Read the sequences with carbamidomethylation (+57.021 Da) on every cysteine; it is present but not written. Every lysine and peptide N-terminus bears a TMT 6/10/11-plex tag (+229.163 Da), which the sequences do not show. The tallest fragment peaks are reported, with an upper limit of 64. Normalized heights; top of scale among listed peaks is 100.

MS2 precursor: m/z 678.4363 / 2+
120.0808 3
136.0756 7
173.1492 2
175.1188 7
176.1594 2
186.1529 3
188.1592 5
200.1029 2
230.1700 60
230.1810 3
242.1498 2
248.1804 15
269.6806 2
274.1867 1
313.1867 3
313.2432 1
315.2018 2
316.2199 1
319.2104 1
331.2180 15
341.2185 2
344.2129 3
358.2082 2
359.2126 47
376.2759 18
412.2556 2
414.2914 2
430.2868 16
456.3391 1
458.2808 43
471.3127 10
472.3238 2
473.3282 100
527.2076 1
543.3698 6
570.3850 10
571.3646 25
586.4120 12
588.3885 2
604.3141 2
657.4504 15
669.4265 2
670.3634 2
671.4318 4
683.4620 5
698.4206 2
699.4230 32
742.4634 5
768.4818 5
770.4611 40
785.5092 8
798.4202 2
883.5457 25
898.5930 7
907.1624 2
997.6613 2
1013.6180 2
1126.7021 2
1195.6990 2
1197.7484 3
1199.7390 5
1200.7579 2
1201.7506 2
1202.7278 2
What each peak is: y1 (376.2759), y2 (473.3282), y3 (586.4120), y4 (657.4504), y5 (785.5092), y6 (898.5930), y7 (997.6613), b1 (359.2126), b2 (458.2808), b3 (571.3646), b4 (699.4230), b5 (770.4611), b6 (883.5457), y5-NH3 (768.4818), a1 (331.2180), a2 (430.2868), a3 (543.3698), a4 (671.4318), a5 (742.4634), prec-H2O^2 (669.4265), QA internal (200.1029), IQ internal (242.1498), IQA internal (313.1867), VIQ internal (341.2185), VIQA internal (412.2556), cleaved tag (230.1700)
Peptide candidates:
1. EVIQALPK (confidence 99%)
Chemical formula: C57[13C]8H112N12[15N]2O16; Precursor mass error: -0.7 ppm; Share of listed intensity explained: 81%; Bonds covered: 7 of 7; Source protein: Symplekin (SYMPK, Q92797); Precursor neutral mass: 1354.858 Da; Order not shown by the fragments: none

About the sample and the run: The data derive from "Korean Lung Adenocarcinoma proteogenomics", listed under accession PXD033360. This one is from Homo sapiens. Recorded for this sample: material: lung tissue; clinical group: never-smoker lung adenocarcinoma without EGFR or ALK alteration; extract: tryptic peptides, high-pH reversed-phase fraction, global proteome; fraction: 6. enzyme=trypsin. Note that the data were acquired on Q Exactive with HCD fragmentation.